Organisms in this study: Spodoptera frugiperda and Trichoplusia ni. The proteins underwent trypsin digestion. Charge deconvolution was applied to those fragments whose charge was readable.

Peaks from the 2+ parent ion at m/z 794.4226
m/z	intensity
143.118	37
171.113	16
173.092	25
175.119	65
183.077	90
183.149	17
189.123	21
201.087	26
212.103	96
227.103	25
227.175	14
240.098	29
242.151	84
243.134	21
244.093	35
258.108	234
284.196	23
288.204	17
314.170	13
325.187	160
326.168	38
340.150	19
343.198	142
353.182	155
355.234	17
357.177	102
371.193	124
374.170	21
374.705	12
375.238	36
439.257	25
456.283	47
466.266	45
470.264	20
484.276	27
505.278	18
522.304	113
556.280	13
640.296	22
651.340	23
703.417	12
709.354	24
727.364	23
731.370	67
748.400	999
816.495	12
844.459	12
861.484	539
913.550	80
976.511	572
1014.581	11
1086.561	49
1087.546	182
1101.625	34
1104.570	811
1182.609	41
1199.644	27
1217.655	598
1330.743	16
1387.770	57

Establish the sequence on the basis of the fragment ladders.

The precursor, m/z 794.4226 with charge state 2+, has neutral mass 1586.831 Da.

The y series is read from the C-terminus and starts from water plus a proton (19.018):
y1 175.119: +156.101 = R
y2 288.204: +113.085 = L/I
y3 375.238: +87.034 = S
y4 522.304: +147.066 = F
y6 748.400: +226.096 = a gap, perhaps E + P
y7 861.484: +113.084 = L/I
y8 976.511: +115.027 = D
y9 1104.570: +128.059 = Q
y10 1217.655: +113.085 = L/I
y11 1330.743: +113.088 = L/I
y12 1387.770: +57.027 = G
The whole peptide (MH+) lies 200.07 above the last y ion, matching a gap, perhaps A + E

b ions read from the N-terminal end; the starting point is a proton (1.007):
b2 201.087: +200.080 = a gap, perhaps A + E
b3 258.108: +57.021 = G
b4 371.193: +113.085 = L/I
b5 484.276: +113.083 = L/I
b7 727.364: +243.088 = a gap, perhaps D + Q, or E + N, or G + W

These singly charged ions give only part of the sequence: {200.080}GLLQDL{226.096}FSLR. Mass does not tell L from I, so L stands for either.

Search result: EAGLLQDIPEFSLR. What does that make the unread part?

EA weighs 200.080, for the gap of 200.080.
PE weighs 226.095, for the gap of 226.096.
Calculated mass 1586.830 Da; observed 1586.831 Da.

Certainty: 99%
Annotated peaks: 748.400 (y6); 1104.570 (y9); 1217.655 (y10); 976.511 (y8); 861.484 (y7); 258.108 (b3); 1087.546 (y9-NH3); 353.182 (b4-H2O); 343.198 (a4); 371.193 (b4); 522.304 (y4); 357.177 (internal LQD); 183.077 (b2-H2O); 242.151 (internal LQ); 731.370 (y6-NH3); 175.119 (y1); 1387.770 (y12); 1086.561 (y9-H2O); 456.283 (a5); 466.266 (b5-H2O); 143.118 (internal GL-CO); 375.238 (y3); 244.093 (internal QD); 240.098 (b3-H2O); 484.276 (b5); 1199.644 (y10-H2O); 201.087 (b2); 173.092 (a2); 227.103 (internal PE); 709.354 (b7-H2O); 284.196 (internal GLL); 727.364 (b7); 374.170 (internal PEF); 470.264 (internal LLQD); 505.278 (y4-NH3); 288.204 (y2); 355.234 (internal LLQ); 171.113 (internal GL); 1330.743 (y11); 227.175 (internal LL); 844.459 (y7-NH3)